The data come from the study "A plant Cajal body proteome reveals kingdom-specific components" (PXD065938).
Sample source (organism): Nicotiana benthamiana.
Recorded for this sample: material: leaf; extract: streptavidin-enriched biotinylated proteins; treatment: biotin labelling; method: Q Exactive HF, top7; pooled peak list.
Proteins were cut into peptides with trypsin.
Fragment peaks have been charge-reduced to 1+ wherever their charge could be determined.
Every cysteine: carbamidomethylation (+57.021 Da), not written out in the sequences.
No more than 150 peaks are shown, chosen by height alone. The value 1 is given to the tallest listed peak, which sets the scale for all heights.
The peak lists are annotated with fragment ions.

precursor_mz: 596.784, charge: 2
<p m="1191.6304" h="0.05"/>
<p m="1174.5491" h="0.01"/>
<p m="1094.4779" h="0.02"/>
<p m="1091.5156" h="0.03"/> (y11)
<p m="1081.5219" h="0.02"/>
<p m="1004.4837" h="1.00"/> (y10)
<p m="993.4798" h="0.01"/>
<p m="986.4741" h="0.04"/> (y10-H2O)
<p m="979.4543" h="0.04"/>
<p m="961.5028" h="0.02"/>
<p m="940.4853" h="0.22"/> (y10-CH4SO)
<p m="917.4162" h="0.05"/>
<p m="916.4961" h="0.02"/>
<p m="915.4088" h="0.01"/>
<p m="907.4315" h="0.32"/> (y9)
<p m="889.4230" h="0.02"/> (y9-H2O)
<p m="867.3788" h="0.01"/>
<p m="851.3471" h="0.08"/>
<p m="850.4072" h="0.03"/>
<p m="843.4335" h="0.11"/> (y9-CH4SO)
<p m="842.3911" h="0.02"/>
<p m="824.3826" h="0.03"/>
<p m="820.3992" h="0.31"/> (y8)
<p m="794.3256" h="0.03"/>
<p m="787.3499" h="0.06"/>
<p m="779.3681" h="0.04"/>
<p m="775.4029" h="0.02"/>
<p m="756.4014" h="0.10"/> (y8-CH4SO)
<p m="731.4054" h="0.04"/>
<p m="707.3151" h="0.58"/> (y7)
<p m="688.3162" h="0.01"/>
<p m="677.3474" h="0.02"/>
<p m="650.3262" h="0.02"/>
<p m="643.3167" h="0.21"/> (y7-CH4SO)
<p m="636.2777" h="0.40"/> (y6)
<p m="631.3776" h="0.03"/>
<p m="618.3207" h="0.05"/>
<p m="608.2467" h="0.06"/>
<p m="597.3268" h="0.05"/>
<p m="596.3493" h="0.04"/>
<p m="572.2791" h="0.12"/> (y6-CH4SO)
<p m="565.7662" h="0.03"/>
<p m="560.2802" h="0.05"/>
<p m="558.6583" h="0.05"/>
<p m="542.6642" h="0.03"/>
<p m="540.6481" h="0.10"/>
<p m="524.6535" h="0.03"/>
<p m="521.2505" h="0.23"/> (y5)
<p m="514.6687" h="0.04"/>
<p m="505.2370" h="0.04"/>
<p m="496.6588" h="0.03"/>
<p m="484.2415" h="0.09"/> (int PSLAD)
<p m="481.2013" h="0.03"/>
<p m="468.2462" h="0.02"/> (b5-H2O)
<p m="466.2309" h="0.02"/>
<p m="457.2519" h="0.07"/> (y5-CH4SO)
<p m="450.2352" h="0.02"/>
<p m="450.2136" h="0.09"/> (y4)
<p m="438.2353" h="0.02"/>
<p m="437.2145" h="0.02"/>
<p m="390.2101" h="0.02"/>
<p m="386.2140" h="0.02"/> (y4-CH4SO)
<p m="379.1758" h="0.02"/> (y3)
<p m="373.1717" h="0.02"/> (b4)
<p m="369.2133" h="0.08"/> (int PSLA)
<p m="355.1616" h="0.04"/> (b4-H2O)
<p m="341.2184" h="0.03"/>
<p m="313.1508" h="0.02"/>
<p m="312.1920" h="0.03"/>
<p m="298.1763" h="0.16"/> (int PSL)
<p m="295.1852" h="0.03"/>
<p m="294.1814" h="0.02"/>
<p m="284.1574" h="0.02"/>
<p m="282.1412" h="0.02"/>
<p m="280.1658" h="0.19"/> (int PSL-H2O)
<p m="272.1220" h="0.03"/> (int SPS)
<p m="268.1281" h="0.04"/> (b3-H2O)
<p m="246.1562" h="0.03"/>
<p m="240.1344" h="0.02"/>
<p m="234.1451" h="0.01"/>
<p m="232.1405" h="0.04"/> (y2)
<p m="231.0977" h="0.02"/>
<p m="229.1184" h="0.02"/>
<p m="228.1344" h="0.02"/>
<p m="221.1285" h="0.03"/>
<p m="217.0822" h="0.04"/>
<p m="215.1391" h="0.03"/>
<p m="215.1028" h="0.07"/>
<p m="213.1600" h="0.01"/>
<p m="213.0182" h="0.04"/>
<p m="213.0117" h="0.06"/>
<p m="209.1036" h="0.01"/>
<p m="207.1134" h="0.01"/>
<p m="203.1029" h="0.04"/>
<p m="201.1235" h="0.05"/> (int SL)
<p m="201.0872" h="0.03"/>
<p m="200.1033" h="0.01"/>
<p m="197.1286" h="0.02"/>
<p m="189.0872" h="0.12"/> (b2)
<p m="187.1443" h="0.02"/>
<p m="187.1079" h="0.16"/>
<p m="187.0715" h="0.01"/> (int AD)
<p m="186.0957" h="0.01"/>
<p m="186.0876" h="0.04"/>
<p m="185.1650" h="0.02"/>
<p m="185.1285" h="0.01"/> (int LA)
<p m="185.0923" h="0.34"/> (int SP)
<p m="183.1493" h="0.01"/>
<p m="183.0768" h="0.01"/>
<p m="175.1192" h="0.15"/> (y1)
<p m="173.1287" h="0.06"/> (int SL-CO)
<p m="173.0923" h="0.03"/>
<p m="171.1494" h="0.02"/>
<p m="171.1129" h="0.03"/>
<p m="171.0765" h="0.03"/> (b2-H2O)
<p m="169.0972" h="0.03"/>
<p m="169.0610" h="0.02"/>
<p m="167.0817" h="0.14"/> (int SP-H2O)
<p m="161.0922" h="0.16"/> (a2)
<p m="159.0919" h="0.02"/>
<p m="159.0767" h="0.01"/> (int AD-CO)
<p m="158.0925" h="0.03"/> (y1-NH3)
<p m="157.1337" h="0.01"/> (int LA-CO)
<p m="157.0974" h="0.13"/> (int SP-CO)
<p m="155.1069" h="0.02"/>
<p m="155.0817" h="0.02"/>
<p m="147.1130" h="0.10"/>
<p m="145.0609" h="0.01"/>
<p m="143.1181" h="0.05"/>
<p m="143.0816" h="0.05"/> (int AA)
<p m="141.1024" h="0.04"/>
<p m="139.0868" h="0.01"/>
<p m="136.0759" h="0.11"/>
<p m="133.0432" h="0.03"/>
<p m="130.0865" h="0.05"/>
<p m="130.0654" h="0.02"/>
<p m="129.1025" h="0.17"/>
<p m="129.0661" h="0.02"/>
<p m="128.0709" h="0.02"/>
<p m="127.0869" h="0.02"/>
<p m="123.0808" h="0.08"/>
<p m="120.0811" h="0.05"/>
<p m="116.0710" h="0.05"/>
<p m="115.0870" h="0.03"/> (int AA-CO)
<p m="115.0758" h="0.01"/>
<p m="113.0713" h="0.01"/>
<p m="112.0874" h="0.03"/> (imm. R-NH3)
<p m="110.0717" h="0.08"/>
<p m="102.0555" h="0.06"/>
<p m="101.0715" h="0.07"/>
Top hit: TSPSLADAAM[Oxidation]GR
Probability: 0.99
Modifications: oxidation on M10 | Molecular formula: C47H81N15O19S | Share of listed intensity explained: 62% | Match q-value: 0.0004 | Measured neutral mass: 1191.553 Da | Residues the ladder does not order: none